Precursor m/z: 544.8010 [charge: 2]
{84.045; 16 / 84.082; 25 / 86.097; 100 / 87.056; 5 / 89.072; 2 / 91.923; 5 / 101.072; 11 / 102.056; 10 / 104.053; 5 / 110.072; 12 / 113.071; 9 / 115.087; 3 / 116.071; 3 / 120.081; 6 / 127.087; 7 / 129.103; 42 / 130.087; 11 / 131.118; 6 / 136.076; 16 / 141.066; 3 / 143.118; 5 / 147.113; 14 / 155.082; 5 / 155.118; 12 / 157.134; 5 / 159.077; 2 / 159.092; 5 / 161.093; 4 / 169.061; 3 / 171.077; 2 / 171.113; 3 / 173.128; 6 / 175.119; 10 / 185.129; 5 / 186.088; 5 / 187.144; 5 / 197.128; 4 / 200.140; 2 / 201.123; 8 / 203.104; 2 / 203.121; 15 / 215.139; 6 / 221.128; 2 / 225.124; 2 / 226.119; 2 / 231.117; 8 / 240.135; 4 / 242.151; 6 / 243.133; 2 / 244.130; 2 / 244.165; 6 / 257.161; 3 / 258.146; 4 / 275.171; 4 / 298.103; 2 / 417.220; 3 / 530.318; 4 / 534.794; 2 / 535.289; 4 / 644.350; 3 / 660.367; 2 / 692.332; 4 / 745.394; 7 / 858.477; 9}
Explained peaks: 86.10 imm L/I, 84.05 imm Q-NH3, 203.12 a2, 101.07 imm Q, 175.12 y1, 858.48 y7, 231.12 b2, 745.39 y6, 104.05 imm M, 87.06 imm N, 417.22 y3, 644.35 y5
Suggested sequence: VMLTNIQNR (very high)
Modified residues: none
Molecular formula: C45H81N15O14S
Explained intensity: 38%
Taxon: Mus musculus
Measured neutral mass: 1087.587 Da

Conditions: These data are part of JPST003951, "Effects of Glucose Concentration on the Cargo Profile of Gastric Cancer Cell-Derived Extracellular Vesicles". The specimen is from Mus musculus. Recorded for this sample: strain: GAN-KP gastric cancer cells; material: extracellular vesicles from conditioned medium. Enzymatic digestion was performed using trypsin. The experiment used Q Exactive as its mass spectrometer.